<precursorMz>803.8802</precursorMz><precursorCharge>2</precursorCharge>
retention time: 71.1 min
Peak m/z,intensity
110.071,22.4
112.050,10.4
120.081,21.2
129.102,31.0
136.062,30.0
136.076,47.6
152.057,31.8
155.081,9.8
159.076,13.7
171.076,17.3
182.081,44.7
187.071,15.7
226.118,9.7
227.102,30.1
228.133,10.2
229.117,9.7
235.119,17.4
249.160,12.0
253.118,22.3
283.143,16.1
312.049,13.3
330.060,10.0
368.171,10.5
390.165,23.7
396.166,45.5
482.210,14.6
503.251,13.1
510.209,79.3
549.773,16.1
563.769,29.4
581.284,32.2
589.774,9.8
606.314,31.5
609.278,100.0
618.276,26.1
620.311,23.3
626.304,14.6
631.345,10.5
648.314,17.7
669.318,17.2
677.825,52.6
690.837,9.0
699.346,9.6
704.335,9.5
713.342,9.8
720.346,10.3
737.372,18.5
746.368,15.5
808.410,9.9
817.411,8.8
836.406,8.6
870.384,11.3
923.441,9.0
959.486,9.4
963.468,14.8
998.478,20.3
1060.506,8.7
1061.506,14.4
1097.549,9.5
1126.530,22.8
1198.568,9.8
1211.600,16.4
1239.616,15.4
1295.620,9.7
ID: [Gln->pyro-Glu]-QFHNVKPEYLDAY, probability 99%
Modifications: cyclisation to pyroglutamate on the N-terminus
Precursor error: -0.3 ppm
Matched intensity: 63%
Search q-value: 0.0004
Protein: Protein NipSnap homolog 1 (NIPSNAP1, Q9BPW8)
Location: 75-87
Species: Homo sapiens
Measured neutral mass: 1605.746 Da
Peak assignments:
182.08 → y1
253.12 → y2
870.38 → y7
998.48 → y8
1097.55 → y9
1211.60 → y10
396.17 → b3
510.21 → b4
609.28 → b5
737.37 → b6
963.47 → b8
1126.53 → b9
563.77 → b9(2+)
1239.62 → b10
620.31 → b10(2+)
677.83 → b11(2+)
713.34 → b12(2+)
720.35 → b6-17
704.34 → b12-18(2+)
368.17 → a3
581.28 → a5
159.08 → int DA-28
187.07 → int DA
227.10 → int PE
229.12 → int LD
390.17 → int PEY
503.25 → int PEYL
618.28 → int PEYLD
110.07 → imm. H
120.08 → imm. F
136.08 → imm. Y

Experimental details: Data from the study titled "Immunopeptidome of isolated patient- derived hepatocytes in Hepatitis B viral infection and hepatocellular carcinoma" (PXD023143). Origin (species): Homo sapiens. Digestion: none; peptides measured without protease treatment. Acquisition details: instrument Orbitrap Fusion Lumos, fragmentation HCD.